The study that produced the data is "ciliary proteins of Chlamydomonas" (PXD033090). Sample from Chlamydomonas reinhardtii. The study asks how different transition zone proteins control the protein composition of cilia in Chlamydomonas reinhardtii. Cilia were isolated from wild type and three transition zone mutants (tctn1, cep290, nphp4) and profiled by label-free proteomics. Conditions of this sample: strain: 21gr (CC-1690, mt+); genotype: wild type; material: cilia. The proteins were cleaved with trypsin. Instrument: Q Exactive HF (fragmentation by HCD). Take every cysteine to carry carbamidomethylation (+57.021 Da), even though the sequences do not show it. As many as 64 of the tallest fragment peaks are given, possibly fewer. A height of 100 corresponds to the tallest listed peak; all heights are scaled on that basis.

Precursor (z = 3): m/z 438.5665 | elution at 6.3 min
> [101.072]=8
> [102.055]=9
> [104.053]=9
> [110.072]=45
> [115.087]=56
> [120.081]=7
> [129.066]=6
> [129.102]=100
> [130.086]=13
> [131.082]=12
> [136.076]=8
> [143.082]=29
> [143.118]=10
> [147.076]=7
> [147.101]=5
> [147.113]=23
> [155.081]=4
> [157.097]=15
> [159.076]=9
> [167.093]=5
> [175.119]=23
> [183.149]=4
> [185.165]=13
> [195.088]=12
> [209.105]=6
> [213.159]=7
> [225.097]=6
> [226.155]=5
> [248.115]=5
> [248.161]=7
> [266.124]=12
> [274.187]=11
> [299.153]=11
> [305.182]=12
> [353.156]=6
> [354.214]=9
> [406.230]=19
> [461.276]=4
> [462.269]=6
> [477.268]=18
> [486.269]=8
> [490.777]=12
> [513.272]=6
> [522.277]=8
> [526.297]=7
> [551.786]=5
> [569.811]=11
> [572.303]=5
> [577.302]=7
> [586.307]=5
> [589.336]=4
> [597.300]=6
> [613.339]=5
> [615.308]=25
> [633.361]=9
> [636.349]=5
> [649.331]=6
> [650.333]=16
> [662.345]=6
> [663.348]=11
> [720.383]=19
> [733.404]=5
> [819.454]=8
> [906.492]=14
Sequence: AAAGHSVSGVATGTK [99%]
Mods: none | Precursor mass error: +3.1 ppm | Share of listed intensity explained: 53% | Bonds covered: 11 of 14 | Protein: adenylate kinase (CHLRE_06g249900v5, A8HYW3) | Taxon: Chlamydomonas reinhardtii | Specificity: one end was not made by the enzyme | Residues whose order the peaks leave open: A3-G4, G9-V10
Peak identities:
147.113	y1
248.161	y2
305.182	y3
406.230	y4
477.268	y5
633.361	y7
720.383	y8
819.454	y9
906.492	y10
522.277	y11²⁺
586.307	y13²⁺
143.082	b2
129.102	y1-H2O
130.086	y1-NH3
513.272	y11-H2O²⁺
577.302	y13-H2O²⁺
115.087	a2
266.124	int. AGH
353.156	int. AGHS
110.072	imm. H